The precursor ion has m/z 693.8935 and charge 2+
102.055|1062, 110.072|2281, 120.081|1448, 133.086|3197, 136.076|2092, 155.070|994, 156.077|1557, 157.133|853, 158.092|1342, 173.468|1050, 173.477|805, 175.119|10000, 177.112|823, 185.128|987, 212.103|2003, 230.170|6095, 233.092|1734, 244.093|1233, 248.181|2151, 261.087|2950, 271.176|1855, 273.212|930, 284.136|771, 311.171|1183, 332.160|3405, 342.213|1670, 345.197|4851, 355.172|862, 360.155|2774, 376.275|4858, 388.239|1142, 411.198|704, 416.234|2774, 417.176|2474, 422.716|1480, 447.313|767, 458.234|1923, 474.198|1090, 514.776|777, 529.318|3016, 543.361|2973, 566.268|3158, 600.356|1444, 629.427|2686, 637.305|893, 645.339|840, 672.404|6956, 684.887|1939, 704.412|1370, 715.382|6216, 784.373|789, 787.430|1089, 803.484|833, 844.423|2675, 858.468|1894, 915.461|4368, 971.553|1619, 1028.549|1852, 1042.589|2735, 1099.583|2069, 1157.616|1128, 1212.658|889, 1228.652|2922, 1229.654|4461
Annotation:
- 175.119: y1+ +R
- 543.361: y5+
- 672.404: y6+ +E
- 787.430: y7+ +D
- 858.468: y8+ +A
- 971.553: y9+ +L
- 1042.589: y10+ +A
- 345.197: b1+ +[TMT6plex]-D
- 416.234: b2+ +A
- 529.318: b3+ +L
- 600.356: b4+ +A
- 715.382: b5+ +D
- 844.423: b6+ +E
- 915.461: b7+ +A
- 1028.549: b8+ +I
- 1099.583: b9+ +A
- 1212.658: b10+ +L
- 158.092: y1-NH3+
- 271.176: y2-NH3+
- 342.213: y3-NH3+
- 388.239: a2+
- 684.887: precursor-H2O++
- 157.133: int(AL-CO)
- 185.128: int(AL)
- 102.055: imm. E
- 230.170: whole tag
Hits: {"[TMT6plex]-DALADEAIALR": "confident, 99%"}
Chemical formula: C57[13C]4H104N15[15N]O20 | Theoretical neutral mass: 1385.7717 Da | Precursor error: +0.5 ppm | Intensity explained: 52% | Cleavages seen: 10 of 10 | Observed mass: 1385.772 Da | Order not fixed by the main ion series: none

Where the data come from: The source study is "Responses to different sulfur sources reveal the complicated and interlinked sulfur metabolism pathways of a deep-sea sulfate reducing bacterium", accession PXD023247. The sample under study is from Oceanidesulfovibrio marinus. Sample conditions: run type: fraction series; strain: CS1; material: cells. enzyme=trypsin. Instrument and fragmentation method: Q Exactive Plus, HCD.